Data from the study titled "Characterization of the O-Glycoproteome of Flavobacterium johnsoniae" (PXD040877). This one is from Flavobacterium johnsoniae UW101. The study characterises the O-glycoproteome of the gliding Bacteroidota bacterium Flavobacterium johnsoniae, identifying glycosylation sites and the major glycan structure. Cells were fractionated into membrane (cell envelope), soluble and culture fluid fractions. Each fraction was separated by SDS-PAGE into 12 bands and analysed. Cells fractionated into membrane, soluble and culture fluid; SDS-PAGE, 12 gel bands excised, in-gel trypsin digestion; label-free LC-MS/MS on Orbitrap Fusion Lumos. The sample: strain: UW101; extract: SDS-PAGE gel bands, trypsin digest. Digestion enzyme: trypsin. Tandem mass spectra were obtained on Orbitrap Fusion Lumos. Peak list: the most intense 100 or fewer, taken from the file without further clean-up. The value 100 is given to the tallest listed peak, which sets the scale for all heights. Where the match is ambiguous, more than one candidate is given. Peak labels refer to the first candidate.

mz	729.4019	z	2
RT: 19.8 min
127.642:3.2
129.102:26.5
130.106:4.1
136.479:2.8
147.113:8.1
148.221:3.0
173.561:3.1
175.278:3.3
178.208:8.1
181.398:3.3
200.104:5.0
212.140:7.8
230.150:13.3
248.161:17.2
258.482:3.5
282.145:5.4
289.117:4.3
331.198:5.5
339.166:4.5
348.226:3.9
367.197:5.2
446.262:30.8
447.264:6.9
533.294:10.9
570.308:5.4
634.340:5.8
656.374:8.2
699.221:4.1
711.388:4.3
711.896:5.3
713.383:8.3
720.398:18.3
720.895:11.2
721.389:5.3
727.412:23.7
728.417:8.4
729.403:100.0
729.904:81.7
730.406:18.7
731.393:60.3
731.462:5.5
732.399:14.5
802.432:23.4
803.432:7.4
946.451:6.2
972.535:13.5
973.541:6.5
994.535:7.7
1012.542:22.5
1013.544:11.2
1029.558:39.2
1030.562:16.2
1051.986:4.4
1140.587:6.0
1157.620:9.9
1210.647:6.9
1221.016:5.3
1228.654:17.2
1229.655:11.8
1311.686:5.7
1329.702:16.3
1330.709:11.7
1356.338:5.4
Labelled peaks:
129.102	y1-H2O
130.106	y1-H2O isotope
147.113	y1
200.104	internal AQ
212.140	b2-H2O
230.150	b2
248.161	y2
331.198	y3-H2O
446.262	y4
447.264	y4 isotope
533.294	y5
570.308	y12-H2O 2+
634.340	y6
656.374	b7
713.383	y7-H2O
720.398	parent-H2O 2+
720.895	parent-H2O 2+ isotope
727.412	b8
728.417	b8 isotope
729.403	parent 2+
729.904	parent 2+ isotope
730.406	parent 2+ 2nd isotope
731.393	y7
732.399	y7 isotope
802.432	y8
803.432	y8 isotope
972.535	y10
973.541	y10 isotope
994.535	b11-H2O
1012.542	b11
1013.544	b11 isotope
1029.558	y11
1030.562	y11 isotope
1140.587	y12-NH3
1157.620	y12
1210.647	b13
1228.654	y13
1229.655	y13 isotope
1311.686	b14
1329.702	y14
1330.709	y14 isotope
Potential peptides:
  KTAQGGLAPTSPTTK, secure, 99%
Mods: none | Formula: C62H108N18O22 | Theoretical neutral mass: 1456.7886 Da | Error: +0.5 ppm | Share of listed intensity explained: 88% | Backbone bonds with an ion: 12 of 14 | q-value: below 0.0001 | Species: Flavobacterium johnsoniae | Order not shown by the fragments: G6-L7, P12-T13